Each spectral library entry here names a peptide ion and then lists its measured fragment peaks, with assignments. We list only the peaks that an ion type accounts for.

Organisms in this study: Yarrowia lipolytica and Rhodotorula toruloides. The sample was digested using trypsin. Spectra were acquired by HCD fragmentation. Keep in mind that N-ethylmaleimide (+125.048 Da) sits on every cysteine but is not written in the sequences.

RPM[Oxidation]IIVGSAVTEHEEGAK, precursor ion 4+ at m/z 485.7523
```
110.071/6 "immonium H"
129.102/6 "y1-H2O"
130.086/5 "y1-NH3"
131.081/3 "SA-CO internal"
143.117/3 "AV-CO internal"
145.061/3 "GS internal"
147.112/11 "y1"
157.097/3 "VG internal"
159.076/2 "SA internal"
171.112/3 "AV internal"
198.087/17 "GSA-H2O internal"
201.102/13 "b3 2+"
201.122/3 "y2-NH3"
216.097/3 "GSA internal"
226.118/5 "VGS-H2O internal"
244.130/2 "VGS internal"
254.161/20 "b2"
257.644/5 "b4 2+"
275.171/6 "y3"
314.186/9 "b5 2+"
315.166/12 "VGSA internal"
335.660/3 "y6 2+"
337.197/2 "b3-CH4SO"
363.719/4 "b6 2+"
401.196/36 "b3"
404.215/7 "y4"
450.283/2 "b4-CH4SO"
450.706/20 "y8 2+"
491.233/2 "y9-H2O 2+"
500.241/25 "y9 2+"
514.281/100 "b4"
533.258/8 "y5"
535.760/21 "y10 2+"
563.369/6 "b5-CH4SO"
570.269/5 "y11-H2O 2+"
579.277/29 "y11 2+"
598.781/20 "y12-H2O 2+"
599.370/12 "a5"
607.786/90 "y12 2+"
627.365/71 "b5"
648.313/14 "y13-H2O 2+"
657.320/57 "y13 2+"
670.315/23 "y6"
713.865/3 "y14 2+"
726.429/7 "b6"
781.354/5 "y7-H2O"
783.452/5 "b7"
799.357/16 "y7"
882.392/4 "y8-H2O"
900.402/62 "y8"
999.472/20 "y9"
1070.505/6 "y10"
1157.544/3 "y11"
1214.558/6 "y12"
```
P(correct): 99%